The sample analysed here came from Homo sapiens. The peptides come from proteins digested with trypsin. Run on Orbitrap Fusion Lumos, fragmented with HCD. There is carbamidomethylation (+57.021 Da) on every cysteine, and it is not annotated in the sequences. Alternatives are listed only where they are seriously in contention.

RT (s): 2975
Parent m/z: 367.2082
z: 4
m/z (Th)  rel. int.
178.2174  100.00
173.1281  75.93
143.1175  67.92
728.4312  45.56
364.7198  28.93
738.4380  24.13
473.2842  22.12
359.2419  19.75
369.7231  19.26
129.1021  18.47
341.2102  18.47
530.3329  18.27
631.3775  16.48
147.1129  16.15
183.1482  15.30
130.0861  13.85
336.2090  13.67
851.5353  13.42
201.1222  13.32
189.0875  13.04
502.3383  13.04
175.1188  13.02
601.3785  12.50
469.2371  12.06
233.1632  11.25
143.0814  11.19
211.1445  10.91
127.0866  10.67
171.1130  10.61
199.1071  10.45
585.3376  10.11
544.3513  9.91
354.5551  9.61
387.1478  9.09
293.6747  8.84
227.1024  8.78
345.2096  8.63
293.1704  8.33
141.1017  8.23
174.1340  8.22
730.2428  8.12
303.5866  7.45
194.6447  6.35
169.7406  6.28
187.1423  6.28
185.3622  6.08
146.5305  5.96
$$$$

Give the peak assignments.
y1+ (175.1188), y3+ (359.2419), y4+ (601.3785), y5+ (738.4380), y5++ (369.7231), y8+++ (354.5551), b2+ (189.0875), b4-H2O+ (387.1478)

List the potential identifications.
STTDPLIHK[GG]IAR - confident